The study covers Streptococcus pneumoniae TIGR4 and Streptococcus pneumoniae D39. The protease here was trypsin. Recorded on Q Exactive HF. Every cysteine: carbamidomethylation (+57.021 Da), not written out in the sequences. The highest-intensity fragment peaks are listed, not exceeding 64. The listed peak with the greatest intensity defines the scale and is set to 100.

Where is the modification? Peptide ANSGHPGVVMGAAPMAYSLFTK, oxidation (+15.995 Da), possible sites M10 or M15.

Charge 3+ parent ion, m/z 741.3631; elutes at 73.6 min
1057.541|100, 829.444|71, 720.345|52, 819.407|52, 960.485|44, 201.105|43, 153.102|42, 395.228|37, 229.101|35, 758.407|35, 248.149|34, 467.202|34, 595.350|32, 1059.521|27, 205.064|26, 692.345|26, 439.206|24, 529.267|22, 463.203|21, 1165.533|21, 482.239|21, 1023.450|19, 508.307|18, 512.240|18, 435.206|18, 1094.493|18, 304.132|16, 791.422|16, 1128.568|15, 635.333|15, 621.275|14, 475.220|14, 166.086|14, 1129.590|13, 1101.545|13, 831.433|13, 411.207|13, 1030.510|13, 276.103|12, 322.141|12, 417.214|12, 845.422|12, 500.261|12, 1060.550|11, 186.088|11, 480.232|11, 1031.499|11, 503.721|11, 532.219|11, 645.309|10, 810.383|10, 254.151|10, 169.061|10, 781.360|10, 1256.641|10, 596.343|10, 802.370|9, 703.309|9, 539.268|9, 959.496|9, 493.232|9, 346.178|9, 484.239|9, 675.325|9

A modification at M10 accounts for y9²⁺ at 529.267, y8 at 960.485 and y9 at 1057.541, whereas one at M15 does not. Result: site M10, ANSGHPGVVM(+15.99)GAAPMAYSLFTK.

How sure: almost certain
Ion assignments: 169.061 is b2-NH3; 186.088 is b2; 201.105 is int. PM-CO; 205.064 is int. M(+15.99)G; 229.101 is int. PM; 254.151 is int. PGV; 276.103 is int. M(+15.99)GA; 304.132 is int. VM(+15.99)G; 322.141 is int. AYS; 346.178 is int. VVM(+15.99); 395.228 is y3; 439.206 is a5; 463.203 is int. PMAY; 467.202 is b5; 475.220 is b10-NH3²⁺; 503.721 is b11-NH3²⁺; 508.307 is y4; 512.240 is b11²⁺; 529.267 is y9²⁺; 595.350 is y5; 621.275 is b7; 692.345 is a8; 703.309 is b8-NH3; 720.345 is b8; 758.407 is y6; 802.370 is b9-NH3; 819.407 is b9; 829.444 is y7; 960.485 is y8; 1023.450 is b11; 1030.510 is b12-CH4SO; 1057.541 is y9; 1094.493 is b12; 1101.545 is b13-CH4SO; 1128.568 is y10; 1165.533 is b13; 1256.641 is y12